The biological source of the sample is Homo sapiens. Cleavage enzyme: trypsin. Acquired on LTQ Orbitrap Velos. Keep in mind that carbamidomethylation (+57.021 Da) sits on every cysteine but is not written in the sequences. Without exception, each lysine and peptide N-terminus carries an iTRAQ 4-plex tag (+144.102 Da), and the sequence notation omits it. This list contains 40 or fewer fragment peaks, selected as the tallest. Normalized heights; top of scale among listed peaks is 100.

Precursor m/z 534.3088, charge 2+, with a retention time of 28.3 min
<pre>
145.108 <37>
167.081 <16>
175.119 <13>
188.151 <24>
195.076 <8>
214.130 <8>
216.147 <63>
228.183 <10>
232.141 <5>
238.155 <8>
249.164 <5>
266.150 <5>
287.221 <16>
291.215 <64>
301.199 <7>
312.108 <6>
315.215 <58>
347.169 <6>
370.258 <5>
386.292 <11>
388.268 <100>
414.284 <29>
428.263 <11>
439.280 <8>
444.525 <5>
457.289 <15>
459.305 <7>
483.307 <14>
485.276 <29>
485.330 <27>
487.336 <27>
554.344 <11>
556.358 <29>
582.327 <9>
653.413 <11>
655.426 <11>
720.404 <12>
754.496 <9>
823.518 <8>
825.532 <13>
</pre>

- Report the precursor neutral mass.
  The m/z less the proton mass (1.00728), all multiplied by 2, is 1066.603 Da.

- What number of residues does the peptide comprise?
  7 residues.

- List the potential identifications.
  1. AVVVS(+79.97)PK (90%)
2. GLVS(+79.97)VPK (5%)
The evidence is split between these peptides.

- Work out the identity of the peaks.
  388.27: y(2) | 291.22: y(1) | 216.15: b(1) | 315.22: b(2) | 145.11: intact tag | 556.36: y(4)-H3PO4 | 414.28: b(3) | 188.15: a(1) | 287.22: a(2) | 457.29: y(3)-H3PO4 | 655.43: y(5)-H3PO4 | 386.29: a(3) | 754.50: y(6)-H3PO4 | 370.26: y(2)-H2O

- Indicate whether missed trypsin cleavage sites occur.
  Missed cleavages: none.

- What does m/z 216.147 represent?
  mz=216.147; ion=b(1); description=the first residue (A), charge 1+

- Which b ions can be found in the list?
  b1, b2 and b3.

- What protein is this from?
  Cyclin-K (CCNK, O75909), residues 336 to 342 (other genes whose proteins hold it: 1).